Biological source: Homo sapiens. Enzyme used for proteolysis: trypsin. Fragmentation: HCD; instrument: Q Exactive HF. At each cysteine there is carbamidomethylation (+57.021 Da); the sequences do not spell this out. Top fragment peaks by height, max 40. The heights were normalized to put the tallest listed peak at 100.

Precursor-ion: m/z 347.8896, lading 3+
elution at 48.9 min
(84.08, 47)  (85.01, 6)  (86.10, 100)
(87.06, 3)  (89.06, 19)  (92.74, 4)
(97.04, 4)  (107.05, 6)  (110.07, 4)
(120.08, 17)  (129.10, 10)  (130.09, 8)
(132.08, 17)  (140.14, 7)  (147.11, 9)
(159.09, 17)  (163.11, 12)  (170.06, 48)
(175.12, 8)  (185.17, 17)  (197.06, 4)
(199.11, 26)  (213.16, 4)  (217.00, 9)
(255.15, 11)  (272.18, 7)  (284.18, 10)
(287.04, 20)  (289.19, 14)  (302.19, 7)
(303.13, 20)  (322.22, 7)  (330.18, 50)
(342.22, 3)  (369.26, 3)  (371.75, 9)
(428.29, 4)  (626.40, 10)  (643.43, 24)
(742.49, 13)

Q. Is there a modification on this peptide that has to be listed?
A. None.

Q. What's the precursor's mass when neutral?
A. 1040.647 Da, found by subtracting 1.00728 from the m/z and multiplying the difference by 3.

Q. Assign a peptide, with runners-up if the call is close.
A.
- WLVLRINK (firm)

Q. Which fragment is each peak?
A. 84.08 [Imm-K-NH3], 86.10 [Imm-L/I], 87.06 [Imm-N], 129.10 [y1-H2O], 130.09 [y1-NH3], 147.11 [y1], 159.09 [Imm-W], 272.18 [a2], 322.22 [y5 2+], 342.22 [p-NH3 3+], 369.26 [internal VLR], 371.75 [y6 2+], 428.29 [y7 2+], 626.40 [y5-NH3], 643.43 [y5], 742.49 [y6]